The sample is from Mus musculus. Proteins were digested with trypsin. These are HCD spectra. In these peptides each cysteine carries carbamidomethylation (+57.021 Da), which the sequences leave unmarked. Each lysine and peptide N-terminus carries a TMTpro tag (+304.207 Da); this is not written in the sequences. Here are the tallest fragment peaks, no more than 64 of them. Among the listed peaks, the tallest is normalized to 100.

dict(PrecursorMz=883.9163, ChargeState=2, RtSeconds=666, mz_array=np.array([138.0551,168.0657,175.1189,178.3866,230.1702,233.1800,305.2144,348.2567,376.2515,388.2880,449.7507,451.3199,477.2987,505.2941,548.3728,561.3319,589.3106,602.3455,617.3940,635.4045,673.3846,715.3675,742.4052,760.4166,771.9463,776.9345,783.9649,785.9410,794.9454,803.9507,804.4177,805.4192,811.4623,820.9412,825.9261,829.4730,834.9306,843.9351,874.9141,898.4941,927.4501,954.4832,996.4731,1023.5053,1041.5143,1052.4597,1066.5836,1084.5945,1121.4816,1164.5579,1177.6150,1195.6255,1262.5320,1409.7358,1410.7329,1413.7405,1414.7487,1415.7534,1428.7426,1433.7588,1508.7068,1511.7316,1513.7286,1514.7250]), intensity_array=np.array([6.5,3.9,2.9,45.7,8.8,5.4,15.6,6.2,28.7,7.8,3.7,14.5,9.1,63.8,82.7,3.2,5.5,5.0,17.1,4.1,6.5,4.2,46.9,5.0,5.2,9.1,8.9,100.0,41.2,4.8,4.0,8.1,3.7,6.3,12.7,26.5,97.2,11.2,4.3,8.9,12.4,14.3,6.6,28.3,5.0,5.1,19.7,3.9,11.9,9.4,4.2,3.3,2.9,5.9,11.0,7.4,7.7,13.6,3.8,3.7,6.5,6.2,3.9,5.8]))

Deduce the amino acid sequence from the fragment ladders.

Precursor record: m/z 883.9163 | charge 2+ | neutral mass 1765.818 Da.

The y-ion series, read from the C-terminus, with a start of 19.018 (water plus a proton):
y1 451.3199: +432.3021 = K(+304.21)
y2 548.3728: +97.0529 = P
y3 715.3675: +166.9947 = S(+79.97)
y5 927.4501: +212.0826 = a gap that could be D + P
y? 1262.5320: +335.0819 = unidentified residues
What remains between the final y ion and the whole peptide (MH+)? 504.29 = a gap that could be A + E, after taking off the terminal +304.21

b series read N-terminus first; origin at a proton (1.007):
b1 376.2515: +375.2442 = A with the terminal +304.21
b2 505.2941: +129.0426 = E
b3 602.3455: +97.0514 = P
b4 673.3846: +71.0391 = A
b? 1052.4597: +379.0751 = unidentified residues
Between the last b ion and the whole peptide (MH+ - H2O): 696.36 = unidentified residues

Between the cleavages of b 673.3846 and y 927.4501, by the precursor mass: 167.00 = S(+79.97)

So far the sequence reads AEPAS(+79.97)[212.0826]S(+79.97)PK, with masses in place of the unread parts.

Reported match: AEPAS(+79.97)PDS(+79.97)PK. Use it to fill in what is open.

PD weighs 212.080, for the gap of 212.0826.
Calculated mass 1765.819 Da; observed 1765.818 Da.

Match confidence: almost certain, 99%
Explained peaks: y1 = 451.3199, y2 = 548.3728, y3 = 715.3675, y5 = 927.4501, y8 = 1262.5320, b1 = 376.2515, b2 = 505.2941, b3 = 602.3455, b4 = 673.3846, b7 = 1052.4597, y3-H3PO4 = 617.3940, y5-H3PO4 = 829.4730, y6-H3PO4 = 996.4731, y8-H3PO4 = 1164.5579, b5-H3PO4 = 742.4052, b7-H3PO4 = 954.4832, b8-H3PO4 = 1121.4816, a1 = 348.2567, a2 = 477.2987, p-H3PO4++ = 834.9306, p-H2O++ = 874.9141, whole tag = 305.2144